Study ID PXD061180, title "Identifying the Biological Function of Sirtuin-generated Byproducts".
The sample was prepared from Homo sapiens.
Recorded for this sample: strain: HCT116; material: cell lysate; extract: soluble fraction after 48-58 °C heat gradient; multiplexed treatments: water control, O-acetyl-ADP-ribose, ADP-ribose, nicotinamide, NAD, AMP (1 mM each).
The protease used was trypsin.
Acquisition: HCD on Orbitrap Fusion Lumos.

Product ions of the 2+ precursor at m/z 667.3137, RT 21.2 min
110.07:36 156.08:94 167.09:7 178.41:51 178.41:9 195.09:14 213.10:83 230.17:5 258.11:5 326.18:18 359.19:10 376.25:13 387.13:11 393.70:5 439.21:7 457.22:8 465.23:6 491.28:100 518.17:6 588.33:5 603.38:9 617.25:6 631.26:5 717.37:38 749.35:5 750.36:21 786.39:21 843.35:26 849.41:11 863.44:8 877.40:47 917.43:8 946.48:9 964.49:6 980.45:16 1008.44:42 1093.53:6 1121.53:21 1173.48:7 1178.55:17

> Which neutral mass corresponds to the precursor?
Neutral mass = 2 × (m/z − 1.00728) = 1332.613 Da.

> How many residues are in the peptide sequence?
Residue count: 9.

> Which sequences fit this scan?
(tmtpro)-ADPEC(cam)MLGH
Chance of being right: 0.99

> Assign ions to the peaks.
110.07 (imm H); 156.08 (y1); 195.09 (y2-H2O); 213.10 (y2); 326.18 (y3); 376.25 (b1); 387.13 (internal-PEC(cam)); 457.22 (y4); 491.28 (b2); 518.17 (internal-PEC(cam)M); 588.33 (b3); 617.25 (y5); 631.26 (internal-PEC(cam)ML); 717.37 (b4); 843.35 (y7); 849.41 (a5); 877.40 (b5); 980.45 (a6); 1008.44 (b6); 1093.53 (a7); 1121.53 (b7); 1178.55 (b8)

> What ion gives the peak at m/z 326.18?
m/z 326.18 corresponds to y3, i.e. the last 3 residues (LGH), charge 1+.

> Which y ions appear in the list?
y1, y2, y3, y4, y5 and y7.

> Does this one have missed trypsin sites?
The peptide contains none.

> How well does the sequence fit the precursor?
m/z (calc) = 667.3136; error = +0.1 ppm.